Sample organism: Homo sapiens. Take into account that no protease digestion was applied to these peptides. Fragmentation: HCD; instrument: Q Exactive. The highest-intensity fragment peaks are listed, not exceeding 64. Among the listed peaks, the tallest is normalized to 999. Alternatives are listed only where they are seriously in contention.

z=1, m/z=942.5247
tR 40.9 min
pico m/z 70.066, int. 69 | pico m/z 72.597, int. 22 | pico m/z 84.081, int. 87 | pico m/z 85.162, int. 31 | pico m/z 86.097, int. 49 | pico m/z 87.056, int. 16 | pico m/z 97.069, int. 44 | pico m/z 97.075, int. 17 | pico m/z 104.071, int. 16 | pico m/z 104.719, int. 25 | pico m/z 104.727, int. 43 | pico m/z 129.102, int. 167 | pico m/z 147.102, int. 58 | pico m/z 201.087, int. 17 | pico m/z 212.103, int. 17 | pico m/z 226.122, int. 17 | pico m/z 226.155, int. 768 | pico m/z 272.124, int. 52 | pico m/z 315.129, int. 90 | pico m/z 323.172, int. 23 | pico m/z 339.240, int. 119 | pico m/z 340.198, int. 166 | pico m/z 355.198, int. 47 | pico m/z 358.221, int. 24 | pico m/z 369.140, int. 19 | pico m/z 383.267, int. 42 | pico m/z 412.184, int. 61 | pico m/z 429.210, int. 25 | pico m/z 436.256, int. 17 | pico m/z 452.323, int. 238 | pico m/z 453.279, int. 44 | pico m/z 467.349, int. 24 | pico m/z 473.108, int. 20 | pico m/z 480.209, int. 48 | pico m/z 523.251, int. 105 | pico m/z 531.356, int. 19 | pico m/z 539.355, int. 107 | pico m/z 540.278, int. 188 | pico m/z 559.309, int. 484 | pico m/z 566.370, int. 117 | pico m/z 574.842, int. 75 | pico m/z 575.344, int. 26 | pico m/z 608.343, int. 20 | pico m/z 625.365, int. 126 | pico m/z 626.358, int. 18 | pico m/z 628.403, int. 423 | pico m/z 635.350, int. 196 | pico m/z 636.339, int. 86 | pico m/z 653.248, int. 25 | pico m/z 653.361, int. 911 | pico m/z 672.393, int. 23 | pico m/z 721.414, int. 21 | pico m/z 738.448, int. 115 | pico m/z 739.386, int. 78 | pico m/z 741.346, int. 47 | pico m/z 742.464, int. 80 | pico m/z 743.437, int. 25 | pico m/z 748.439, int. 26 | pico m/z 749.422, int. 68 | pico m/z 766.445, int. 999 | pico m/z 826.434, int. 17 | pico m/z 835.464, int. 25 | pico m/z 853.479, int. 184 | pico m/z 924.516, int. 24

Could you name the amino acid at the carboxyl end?
Alanine, symbol A.

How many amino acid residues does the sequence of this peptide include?
Residue count: 9.

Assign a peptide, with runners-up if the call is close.
AENPKLISA 99%

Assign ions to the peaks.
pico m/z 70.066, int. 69 immonium P | pico m/z 72.597, int. 22 ? | pico m/z 84.081, int. 87 immonium K-NH3 | pico m/z 85.162, int. 31 ? | pico m/z 86.097, int. 49 immonium L/I | pico m/z 87.056, int. 16 immonium N | pico m/z 97.069, int. 44 ? | pico m/z 97.075, int. 17 ? | pico m/z 104.071, int. 16 ? | pico m/z 104.719, int. 25 ? | pico m/z 104.727, int. 43 ? | pico m/z 129.102, int. 167 ? | pico m/z 147.102, int. 58 ? | pico m/z 201.087, int. 17 b2 | pico m/z 212.103, int. 17 internal NP | pico m/z 226.122, int. 17 ? | pico m/z 226.155, int. 768 internal PK | pico m/z 272.124, int. 52 ? | pico m/z 315.129, int. 90 b3 | pico m/z 323.172, int. 23 ? | pico m/z 339.240, int. 119 internal PKL | pico m/z 340.198, int. 166 internal NPK | pico m/z 355.198, int. 47 ? | pico m/z 358.221, int. 24 ? | pico m/z 369.140, int. 19 ? | pico m/z 383.267, int. 42 ? | pico m/z 412.184, int. 61 b4 | pico m/z 429.210, int. 25 ? | pico m/z 436.256, int. 17 ? | pico m/z 452.323, int. 238 internal PKLI | pico m/z 453.279, int. 44 internal NPKL | pico m/z 467.349, int. 24 ? | pico m/z 473.108, int. 20 ? | pico m/z 480.209, int. 48 ? | pico m/z 523.251, int. 105 b5-NH3 | pico m/z 531.356, int. 19 y5 | pico m/z 539.355, int. 107 internal PKLIS | pico m/z 540.278, int. 188 b5 | pico m/z 559.309, int. 484 ? | pico m/z 566.370, int. 117 ? | pico m/z 574.842, int. 75 ? | pico m/z 575.344, int. 26 ? | pico m/z 608.343, int. 20 ? | pico m/z 625.365, int. 126 a6 | pico m/z 626.358, int. 18 ? | pico m/z 628.403, int. 423 y6 | pico m/z 635.350, int. 196 b6-H2O | pico m/z 636.339, int. 86 b6-NH3 | pico m/z 653.248, int. 25 ? | pico m/z 653.361, int. 911 b6 | pico m/z 672.393, int. 23 ? | pico m/z 721.414, int. 21 ? | pico m/z 738.448, int. 115 a7 | pico m/z 739.386, int. 78 ? | pico m/z 741.346, int. 47 ? | pico m/z 742.464, int. 80 ? | pico m/z 743.437, int. 25 ? | pico m/z 748.439, int. 26 b7-H2O | pico m/z 749.422, int. 68 b7-NH3 | pico m/z 766.445, int. 999 b7 | pico m/z 826.434, int. 17 ? | pico m/z 835.464, int. 25 b8-H2O | pico m/z 853.479, int. 184 b8 | pico m/z 924.516, int. 24 parent-H2O

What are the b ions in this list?
b2, b3, b4, b5, b6, b7 and b8.